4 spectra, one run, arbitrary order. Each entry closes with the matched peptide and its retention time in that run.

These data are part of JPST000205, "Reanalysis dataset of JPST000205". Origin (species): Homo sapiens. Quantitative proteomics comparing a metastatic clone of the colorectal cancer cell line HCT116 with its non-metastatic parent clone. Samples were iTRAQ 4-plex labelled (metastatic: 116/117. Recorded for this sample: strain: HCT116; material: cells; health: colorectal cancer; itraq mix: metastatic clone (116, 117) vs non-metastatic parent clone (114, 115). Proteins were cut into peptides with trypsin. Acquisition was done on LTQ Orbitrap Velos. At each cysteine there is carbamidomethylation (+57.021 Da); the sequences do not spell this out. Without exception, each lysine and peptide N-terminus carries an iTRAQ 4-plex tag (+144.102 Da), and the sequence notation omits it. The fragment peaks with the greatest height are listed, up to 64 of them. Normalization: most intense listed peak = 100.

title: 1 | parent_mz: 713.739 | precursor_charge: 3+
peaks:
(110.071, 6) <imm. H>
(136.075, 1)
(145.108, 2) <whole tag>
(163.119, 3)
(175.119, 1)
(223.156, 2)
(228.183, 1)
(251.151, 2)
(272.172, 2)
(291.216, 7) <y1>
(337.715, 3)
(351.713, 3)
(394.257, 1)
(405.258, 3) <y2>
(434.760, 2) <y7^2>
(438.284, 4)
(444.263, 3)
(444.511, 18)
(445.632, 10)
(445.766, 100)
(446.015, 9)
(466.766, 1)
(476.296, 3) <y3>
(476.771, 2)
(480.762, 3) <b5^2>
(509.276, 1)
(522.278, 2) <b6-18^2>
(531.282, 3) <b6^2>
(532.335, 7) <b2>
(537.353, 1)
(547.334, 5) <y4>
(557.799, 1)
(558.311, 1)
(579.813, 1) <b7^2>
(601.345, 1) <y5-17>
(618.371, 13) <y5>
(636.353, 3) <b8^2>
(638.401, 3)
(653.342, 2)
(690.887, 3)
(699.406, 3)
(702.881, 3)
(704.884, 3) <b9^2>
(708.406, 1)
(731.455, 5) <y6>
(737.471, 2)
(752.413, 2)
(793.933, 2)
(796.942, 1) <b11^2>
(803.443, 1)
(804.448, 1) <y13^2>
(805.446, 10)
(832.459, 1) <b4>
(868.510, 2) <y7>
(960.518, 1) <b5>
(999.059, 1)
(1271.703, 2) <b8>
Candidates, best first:
* DKNWQTPLHIAAANK: 99%
Retention time: 53.3 min

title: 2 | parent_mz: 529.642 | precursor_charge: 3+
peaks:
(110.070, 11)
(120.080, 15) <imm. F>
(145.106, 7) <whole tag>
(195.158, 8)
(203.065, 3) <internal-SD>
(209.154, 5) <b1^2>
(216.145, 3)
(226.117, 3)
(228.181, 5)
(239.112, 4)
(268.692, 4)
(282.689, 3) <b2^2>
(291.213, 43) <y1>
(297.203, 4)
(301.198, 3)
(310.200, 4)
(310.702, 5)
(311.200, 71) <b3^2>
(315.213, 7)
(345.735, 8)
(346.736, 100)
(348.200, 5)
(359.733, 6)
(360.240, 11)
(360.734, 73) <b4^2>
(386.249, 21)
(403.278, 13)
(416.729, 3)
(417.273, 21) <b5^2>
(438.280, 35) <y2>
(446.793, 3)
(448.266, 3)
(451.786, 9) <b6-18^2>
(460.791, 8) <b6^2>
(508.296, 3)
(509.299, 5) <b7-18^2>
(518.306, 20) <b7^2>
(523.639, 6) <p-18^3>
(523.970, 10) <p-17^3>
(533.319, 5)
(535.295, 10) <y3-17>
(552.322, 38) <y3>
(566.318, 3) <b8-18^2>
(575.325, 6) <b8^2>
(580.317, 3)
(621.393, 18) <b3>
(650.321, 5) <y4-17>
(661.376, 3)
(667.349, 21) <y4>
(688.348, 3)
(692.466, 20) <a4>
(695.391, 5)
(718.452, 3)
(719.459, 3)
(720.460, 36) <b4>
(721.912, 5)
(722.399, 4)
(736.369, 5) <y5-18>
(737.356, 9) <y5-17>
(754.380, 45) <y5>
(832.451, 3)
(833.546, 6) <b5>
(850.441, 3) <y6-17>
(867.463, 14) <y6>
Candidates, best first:
* KFGVLSDNFK: 99%
Retention time: 60.6 min

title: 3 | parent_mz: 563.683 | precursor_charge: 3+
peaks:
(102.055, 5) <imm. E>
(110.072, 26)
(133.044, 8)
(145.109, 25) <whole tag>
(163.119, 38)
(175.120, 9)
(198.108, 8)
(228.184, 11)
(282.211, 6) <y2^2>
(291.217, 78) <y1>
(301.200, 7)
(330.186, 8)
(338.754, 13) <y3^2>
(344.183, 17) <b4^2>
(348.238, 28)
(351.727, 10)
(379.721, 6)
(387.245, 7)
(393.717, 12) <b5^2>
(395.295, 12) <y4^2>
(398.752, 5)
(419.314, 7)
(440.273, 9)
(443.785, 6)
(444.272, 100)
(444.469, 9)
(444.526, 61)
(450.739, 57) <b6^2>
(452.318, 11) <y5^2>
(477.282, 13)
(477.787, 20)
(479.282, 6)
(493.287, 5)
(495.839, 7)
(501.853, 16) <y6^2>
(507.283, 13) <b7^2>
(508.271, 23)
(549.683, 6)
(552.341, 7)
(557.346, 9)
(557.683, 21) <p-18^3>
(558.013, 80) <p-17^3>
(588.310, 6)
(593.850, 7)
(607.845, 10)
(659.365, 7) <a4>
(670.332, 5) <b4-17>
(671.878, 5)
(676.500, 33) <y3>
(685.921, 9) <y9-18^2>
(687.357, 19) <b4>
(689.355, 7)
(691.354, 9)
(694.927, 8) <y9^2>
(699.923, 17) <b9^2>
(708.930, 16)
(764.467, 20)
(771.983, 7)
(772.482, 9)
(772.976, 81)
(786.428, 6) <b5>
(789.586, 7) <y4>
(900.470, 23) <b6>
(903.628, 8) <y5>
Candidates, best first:
* REQEVNILKK: 99%
Retention time: 28.8 min

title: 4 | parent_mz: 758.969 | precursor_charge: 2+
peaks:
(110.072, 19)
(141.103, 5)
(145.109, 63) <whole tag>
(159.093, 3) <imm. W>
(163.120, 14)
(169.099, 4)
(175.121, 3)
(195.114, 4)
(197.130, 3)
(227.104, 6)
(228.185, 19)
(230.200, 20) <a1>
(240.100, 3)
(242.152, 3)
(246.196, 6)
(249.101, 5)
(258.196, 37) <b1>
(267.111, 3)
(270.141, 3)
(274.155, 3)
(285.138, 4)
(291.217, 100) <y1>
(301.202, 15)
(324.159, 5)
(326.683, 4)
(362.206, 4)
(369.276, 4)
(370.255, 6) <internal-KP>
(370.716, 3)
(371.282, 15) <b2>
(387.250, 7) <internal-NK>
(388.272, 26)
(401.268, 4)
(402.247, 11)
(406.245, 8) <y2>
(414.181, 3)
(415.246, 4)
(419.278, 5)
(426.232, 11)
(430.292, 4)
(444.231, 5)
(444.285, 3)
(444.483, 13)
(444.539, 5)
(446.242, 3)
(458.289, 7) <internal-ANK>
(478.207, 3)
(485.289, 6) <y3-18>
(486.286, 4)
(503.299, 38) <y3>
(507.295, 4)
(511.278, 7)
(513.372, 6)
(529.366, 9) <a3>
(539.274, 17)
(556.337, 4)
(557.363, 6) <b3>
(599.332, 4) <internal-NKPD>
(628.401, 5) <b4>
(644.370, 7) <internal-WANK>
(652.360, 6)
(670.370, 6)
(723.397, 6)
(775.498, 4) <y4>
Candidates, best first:
* LLWANKPDK: 99%
Retention time: 49.3 min